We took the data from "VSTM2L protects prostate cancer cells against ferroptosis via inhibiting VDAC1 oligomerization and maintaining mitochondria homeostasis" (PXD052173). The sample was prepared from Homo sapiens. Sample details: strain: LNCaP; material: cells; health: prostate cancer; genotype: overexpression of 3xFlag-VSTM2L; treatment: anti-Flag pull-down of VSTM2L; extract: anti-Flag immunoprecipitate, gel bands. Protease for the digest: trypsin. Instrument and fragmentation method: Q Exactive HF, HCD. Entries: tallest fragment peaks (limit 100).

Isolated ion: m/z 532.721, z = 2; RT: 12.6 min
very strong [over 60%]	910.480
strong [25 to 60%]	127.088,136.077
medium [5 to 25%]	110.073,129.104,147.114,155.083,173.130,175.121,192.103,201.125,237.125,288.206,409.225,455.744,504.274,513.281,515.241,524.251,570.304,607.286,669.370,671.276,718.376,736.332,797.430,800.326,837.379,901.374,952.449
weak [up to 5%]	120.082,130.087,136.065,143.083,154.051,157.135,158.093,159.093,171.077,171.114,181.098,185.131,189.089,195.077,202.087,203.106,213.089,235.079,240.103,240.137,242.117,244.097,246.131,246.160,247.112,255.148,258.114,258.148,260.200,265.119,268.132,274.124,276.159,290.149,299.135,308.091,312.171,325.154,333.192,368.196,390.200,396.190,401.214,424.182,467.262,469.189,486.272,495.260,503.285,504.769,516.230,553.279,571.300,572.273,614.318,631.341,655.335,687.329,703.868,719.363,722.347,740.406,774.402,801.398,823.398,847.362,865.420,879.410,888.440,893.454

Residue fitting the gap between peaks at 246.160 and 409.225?
Spacing 163.065 -> tyrosine (Y), residue mass 163.063.

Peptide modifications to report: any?
Yes, record oxidation on M4.

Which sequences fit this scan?
  YTEM(+15.99)DYAR - 99%

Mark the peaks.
[(175.12, "y1"), (246.16, "y2"), (409.23, "y3"), (524.25, "y4"), (671.28, "y5"), (800.33, "y6"), (901.37, "y7"), (265.12, "b2"), (158.09, "y1-NH3"), (607.29, "y5-CH4SO"), (736.33, "y6-CH4SO"), (837.38, "y7-CH4SO"), (247.11, "b2-H2O"), (237.13, "a2"), (136.08, "immonium Y")]

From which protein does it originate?
mRNA turnover protein 4 homolog (MRTO4, Q9UKD2), residues 119 to 126.

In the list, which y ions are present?
y1, y2, y3, y4, y5, y6 and y7.

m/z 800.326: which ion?
That peak, m/z 800.326, is y6: the last 6 residues (EMDYAR), charge 1+.